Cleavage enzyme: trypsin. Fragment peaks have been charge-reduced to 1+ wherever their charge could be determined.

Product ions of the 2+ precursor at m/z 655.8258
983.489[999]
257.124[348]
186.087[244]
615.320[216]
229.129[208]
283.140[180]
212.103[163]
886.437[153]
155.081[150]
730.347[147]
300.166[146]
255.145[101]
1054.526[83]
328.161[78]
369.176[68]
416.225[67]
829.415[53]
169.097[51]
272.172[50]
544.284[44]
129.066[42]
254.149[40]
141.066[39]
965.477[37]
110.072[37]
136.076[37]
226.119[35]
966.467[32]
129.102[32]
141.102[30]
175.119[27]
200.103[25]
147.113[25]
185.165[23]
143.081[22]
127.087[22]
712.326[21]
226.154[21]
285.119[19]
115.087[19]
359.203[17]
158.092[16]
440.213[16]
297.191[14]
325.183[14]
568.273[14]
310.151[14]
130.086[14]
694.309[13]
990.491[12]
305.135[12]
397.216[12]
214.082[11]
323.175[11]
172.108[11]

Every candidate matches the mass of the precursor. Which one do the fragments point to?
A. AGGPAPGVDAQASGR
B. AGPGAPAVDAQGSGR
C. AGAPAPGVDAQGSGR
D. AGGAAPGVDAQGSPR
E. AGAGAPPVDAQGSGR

D (AGGAAPGVDAQGSPR). Number of matched b and y ions: 4 for A, 4 for B, 3 for C, 15 for D and 8 for E.

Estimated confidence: 99%
Interpreted peaks: 983.489: y10, 257.124: b4, 186.087: b3, 615.320: y6, 229.129: a4, 886.437: y9, 155.081: internal-PG, 730.347: y7, 300.166: a5, 255.145: y2-NH3, 1054.526: y11, 328.161: b5, 369.176: internal-PGVD, 416.225: y4, 829.415: y8, 169.097: internal-AP, 272.172: y2, 544.284: y5, 129.066: b2, 254.149: internal-PGV, 965.477: y10-H2O, 226.119: internal-APG, 966.467: y10-NH3, 141.102: internal-AP-CO, 175.119: y1, 200.103: internal-AQ, 143.081: internal-AA, 127.087: internal-PG-CO, 115.087: internal-AA-CO, 359.203: y3, 158.092: a3, 440.213: internal-PGVDA, 568.273: internal-PGVDAQ, 310.151: b5-H2O, 172.108: internal-AQ-CO